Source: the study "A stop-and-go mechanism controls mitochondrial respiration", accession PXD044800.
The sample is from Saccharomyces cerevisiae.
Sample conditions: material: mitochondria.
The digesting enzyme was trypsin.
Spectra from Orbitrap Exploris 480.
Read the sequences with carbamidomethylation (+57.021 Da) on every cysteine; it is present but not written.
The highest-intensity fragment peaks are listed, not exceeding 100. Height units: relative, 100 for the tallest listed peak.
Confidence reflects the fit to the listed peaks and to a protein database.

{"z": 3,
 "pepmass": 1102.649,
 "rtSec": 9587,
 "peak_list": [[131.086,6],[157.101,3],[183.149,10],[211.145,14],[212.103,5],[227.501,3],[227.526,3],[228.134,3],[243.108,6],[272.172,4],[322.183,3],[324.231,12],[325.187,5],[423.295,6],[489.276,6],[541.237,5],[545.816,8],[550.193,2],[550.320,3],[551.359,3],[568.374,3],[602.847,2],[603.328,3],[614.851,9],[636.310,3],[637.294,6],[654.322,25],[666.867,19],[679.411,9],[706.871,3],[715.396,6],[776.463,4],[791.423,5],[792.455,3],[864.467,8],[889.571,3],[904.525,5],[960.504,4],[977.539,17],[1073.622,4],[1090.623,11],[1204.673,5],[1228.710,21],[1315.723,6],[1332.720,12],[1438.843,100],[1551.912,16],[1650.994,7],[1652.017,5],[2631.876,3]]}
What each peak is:
m/z 183.149: internal-IP-CO
m/z 211.145: internal-IP
m/z 212.103: b2
m/z 228.134: internal-NI
m/z 243.108: internal-NQ
m/z 272.172: y2
m/z 325.187: internal-NIP
m/z 423.295: internal-PLLV
m/z 541.237: b5
m/z 614.851: y11 2+
m/z 636.310: b6-H2O
m/z 637.294: b6-NH3
m/z 654.322: b6
m/z 679.411: internal-PLLINQ
m/z 776.463: y14 2+
m/z 864.467: b8
m/z 904.525: y8
m/z 960.504: b9-NH3
m/z 977.539: b9
m/z 1090.623: b10
m/z 1204.673: b11
m/z 1228.710: y11
m/z 1332.720: b12
m/z 1438.843: y13
m/z 1551.912: y14
m/z 1650.994: y15
Interpretation: NPNTNIPLLINQPLLVIPIPNLIGFTTIPR
Confidence: 90%
Modified residues: none
Monoisotopic mass: 3304.9275 Da
Explained intensity: 73%
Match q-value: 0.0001
Protein: Mitochondrial import inner membrane translocase subunit TIM54 (TIM54, P47045)
Organism: Saccharomyces cerevisiae